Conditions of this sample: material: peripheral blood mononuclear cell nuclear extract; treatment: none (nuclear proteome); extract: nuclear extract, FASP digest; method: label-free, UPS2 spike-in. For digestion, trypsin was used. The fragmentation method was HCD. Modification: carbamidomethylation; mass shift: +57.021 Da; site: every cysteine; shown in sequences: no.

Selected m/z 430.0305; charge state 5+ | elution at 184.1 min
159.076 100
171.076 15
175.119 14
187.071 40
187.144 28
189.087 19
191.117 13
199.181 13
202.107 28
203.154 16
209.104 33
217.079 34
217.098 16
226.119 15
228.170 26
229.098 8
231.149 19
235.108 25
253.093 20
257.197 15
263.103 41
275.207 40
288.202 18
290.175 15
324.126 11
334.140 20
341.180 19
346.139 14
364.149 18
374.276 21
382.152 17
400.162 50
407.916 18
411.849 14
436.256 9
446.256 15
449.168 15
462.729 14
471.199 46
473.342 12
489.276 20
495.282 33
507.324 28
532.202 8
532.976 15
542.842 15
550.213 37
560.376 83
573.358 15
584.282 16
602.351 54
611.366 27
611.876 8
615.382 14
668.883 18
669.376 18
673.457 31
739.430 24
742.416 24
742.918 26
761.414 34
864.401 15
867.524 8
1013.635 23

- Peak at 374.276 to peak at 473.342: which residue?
  Taking the difference yields 99.066, in agreement with valine (V), residue mass 99.068.

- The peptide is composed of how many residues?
  It contains 19 residues.

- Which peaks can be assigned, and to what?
  275.21 = y2, 374.28 = y3, 473.34 = y4, 560.38 = y5, 673.46 = y6, 1013.64 = y9, 507.32 = y9^2+, 542.84 = y10^2+, 611.37 = y11^2+, 407.92 = y11^3+, 668.88 = y12^2+, 446.26 = y12^3+, 742.42 = y13^2+, 495.28 = y13^3+, 532.98 = y14^3+, 187.07 = b2, 334.14 = b3, 449.17 = b4, 550.21 = b5, 257.20 = y2-18, 532.20 = b5-18, 159.08 = a2, 209.10 = internal-HA, 228.17 = internal-VK, 235.11 = internal-FD-28, 253.09 = internal-DH, 263.10 = internal-FD, 341.18 = internal-PDK, 346.14 = internal-FDT-18, 364.15 = internal-FDT, 400.16 = internal-FDH, 471.20 = internal-FDHA, 742.92 = y13^2+ isotope

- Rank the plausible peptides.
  {"DAFDTLFDHAPDKLSVVKK": "secure"}

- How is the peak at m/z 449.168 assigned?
  mz=449.168; ion=b4; description=the first 4 residues (DAFD), charge 1+

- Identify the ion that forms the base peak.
  The ion a2 gives the peak at m/z 159.076; it corresponds to the first 2 residues (DA), charge 1+, minus CO.

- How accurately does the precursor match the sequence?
  From the calculated m/z, 430.0294, an error of +2.6 ppm follows.